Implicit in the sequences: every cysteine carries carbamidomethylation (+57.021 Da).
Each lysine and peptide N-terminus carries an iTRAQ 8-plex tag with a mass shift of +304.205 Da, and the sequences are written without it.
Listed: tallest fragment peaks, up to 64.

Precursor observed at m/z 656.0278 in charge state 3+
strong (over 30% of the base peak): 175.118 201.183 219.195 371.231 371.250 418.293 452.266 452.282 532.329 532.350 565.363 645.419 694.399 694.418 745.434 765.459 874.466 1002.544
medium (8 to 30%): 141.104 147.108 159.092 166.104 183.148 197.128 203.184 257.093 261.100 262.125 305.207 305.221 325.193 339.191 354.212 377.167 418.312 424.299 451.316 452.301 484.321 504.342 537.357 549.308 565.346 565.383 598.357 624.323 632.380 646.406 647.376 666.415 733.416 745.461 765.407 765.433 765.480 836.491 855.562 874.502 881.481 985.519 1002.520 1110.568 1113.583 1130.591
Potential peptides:
* FLEAAQQEFNLPVR (prob. 0.99)
Formula: C83[13C]7H140N23[15N]O25
Monoisotopic mass: 1965.0627 Da
Intensity explained: 29%
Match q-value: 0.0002
Measured neutral mass: 1965.062 Da
Peak assignments: {"175.12": "y1", "354.21": "y3-NH3", "452.28": "b1", "484.32": "y4", "565.36": "b2", "598.36": "y5", "666.42": "a3", "694.40": "b3", "745.43": "y6", "765.43": "b4", "836.49": "b5", "874.47": "y7", "985.52": "y8-NH3", "1002.54": "y8", "1113.58": "y9-NH3", "1130.59": "y9"}

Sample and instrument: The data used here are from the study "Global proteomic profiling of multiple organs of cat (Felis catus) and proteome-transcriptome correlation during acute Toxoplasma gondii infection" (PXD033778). The analysed material came from Felis catus. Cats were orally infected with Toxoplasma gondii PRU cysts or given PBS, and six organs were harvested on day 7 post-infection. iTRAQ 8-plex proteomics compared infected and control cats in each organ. Sample conditions: time: 7 days post-infection. For digestion, trypsin was used. Data were collected on TripleTOF 5600.